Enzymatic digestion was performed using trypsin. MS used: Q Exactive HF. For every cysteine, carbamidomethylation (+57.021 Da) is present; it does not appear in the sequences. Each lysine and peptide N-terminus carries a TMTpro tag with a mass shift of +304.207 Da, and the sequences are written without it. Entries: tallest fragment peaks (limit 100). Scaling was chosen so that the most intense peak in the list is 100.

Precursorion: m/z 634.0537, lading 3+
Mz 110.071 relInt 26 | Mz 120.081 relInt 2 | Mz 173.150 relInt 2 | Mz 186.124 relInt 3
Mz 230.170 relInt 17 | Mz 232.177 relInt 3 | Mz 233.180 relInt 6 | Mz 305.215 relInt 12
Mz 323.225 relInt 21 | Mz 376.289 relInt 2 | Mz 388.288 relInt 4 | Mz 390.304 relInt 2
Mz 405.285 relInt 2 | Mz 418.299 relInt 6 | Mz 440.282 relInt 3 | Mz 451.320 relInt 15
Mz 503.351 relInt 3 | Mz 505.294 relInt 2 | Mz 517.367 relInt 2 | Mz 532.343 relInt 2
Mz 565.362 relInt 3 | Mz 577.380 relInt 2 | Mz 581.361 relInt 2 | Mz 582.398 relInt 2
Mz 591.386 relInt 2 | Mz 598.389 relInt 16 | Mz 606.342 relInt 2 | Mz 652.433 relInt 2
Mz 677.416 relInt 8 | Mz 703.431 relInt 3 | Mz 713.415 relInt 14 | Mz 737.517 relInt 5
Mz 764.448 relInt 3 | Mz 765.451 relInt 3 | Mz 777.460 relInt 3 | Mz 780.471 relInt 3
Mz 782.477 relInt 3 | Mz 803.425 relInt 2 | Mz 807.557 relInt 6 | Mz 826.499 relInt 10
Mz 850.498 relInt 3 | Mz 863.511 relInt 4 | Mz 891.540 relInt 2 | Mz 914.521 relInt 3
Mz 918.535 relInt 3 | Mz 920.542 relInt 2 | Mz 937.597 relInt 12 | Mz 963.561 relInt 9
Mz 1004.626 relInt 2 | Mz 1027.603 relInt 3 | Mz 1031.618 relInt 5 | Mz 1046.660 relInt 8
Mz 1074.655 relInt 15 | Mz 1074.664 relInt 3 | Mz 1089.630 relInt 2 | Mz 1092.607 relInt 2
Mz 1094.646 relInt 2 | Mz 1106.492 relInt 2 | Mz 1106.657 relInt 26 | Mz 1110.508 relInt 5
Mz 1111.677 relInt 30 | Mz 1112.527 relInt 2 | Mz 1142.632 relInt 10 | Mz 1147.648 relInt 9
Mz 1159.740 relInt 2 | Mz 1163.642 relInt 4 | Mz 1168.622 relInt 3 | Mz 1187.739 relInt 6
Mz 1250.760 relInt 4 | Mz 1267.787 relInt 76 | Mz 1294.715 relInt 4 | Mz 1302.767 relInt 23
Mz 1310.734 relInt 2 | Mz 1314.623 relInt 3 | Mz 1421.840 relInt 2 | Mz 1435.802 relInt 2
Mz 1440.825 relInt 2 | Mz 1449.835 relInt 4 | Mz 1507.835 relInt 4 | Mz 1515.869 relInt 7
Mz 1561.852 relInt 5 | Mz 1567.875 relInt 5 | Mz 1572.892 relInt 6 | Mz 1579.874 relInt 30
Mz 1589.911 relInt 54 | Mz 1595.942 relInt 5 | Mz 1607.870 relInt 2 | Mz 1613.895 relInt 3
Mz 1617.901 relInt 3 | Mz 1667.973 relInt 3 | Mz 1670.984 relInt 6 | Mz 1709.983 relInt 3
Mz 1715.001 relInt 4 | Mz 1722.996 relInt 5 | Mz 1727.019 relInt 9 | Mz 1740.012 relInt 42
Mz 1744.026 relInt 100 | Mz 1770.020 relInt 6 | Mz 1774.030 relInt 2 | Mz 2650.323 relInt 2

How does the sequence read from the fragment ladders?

Precursor m/z = 634.0537, charge = 3+, neutral mass = 1899.139 Da.

y ladder from the C-terminus, baseline water + proton = 19.018:
y1 451.320: +432.302 = K(+304.21)
y2 598.389: +147.069 = F
y3 713.415: +115.026 = D
y4 826.499: +113.084 = L/I
y5 963.561: +137.062 = H
y6 1092.607: +129.046 = E
y7 1163.642: +71.035 = A
Intact peptide (MH+) less the final y ion: 736.50 = K(+304.21) with the terminal +304.21

b ladder, starting at 1.007 for a proton, read from the N-terminus:
b1 737.517: +736.510 = K(+304.21) with the terminal +304.21
b3 937.597: +200.080 = a gap that may be A + E (this step gives no order)
b4 1074.655: +137.058 = H
b5 1187.739: +113.084 = L/I
b6 1302.767: +115.028 = D
b7 1449.835: +147.068 = F
Gap between the last b ion and the whole peptide (MH+, less water): 432.30 = K(+304.21)

The match is the peptide KAEHLDFK. Its calculated mass is 1899.140 Da. The steps do not tell L from I, so the letters chosen there are not shown by the ladders.

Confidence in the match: high
Annotation: imm H = 110.071, imm F = 120.081, cleaved tag = 305.215, y1 = 451.320, y2-NH3 = 581.361, y2 = 598.389, y3 = 713.415, b1 = 737.517, y4 = 826.499, b3 = 937.597, y5 = 963.561, a4 = 1046.660, b4 = 1074.655, y6 = 1092.607, a5 = 1159.740, y7 = 1163.642, b5 = 1187.739, b6 = 1302.767, a7 = 1421.840, b7 = 1449.835